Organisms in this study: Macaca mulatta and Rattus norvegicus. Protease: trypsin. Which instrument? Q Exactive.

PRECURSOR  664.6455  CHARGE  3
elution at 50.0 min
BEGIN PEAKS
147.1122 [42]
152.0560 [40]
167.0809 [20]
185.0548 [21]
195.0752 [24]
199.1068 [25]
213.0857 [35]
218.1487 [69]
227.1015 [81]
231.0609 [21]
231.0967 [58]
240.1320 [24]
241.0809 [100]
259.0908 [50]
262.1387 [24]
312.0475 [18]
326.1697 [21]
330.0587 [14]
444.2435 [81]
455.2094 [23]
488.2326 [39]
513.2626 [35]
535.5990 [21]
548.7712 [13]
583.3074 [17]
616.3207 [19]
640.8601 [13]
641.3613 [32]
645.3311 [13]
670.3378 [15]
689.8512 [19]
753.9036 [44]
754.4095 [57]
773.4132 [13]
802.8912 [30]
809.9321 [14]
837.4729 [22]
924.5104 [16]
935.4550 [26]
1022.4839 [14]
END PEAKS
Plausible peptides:
- EEEPEVEKSPVKS(ph)PEAK (prob. 0.99)
Elemental formula: C82H135N20O35P
Precursor mass error: +0.5 ppm
Bonds covered: 8 of 16
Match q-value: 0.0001
Organism: Rattus norvegicus
Explained peaks: [(147.1122, "y1"), (199.1068, "int EP-CO"), (218.1487, "y2"), (227.1015, "int EP"), (231.0967, "a2"), (241.0809, "b2-H2O"), (259.0908, "b2"), (326.1697, "int PEV"), (444.2435, "y4"), (455.2094, "int EPEV"), (513.2626, "y5-H3PO4"), (535.5990, "y14+++"), (583.3074, "int PEVEK"), (640.8601, "y12-H3PO4++"), (641.3613, "y6-H3PO4"), (670.3378, "int PEVEKS"), (689.8512, "y12++"), (753.9036, "y14-H3PO4++"), (754.4095, "y14-H3PO4++ iso1"), (802.8912, "y14++"), (837.4729, "y8-H3PO4"), (924.5104, "y9-H3PO4"), (935.4550, "y8"), (1022.4839, "y9")]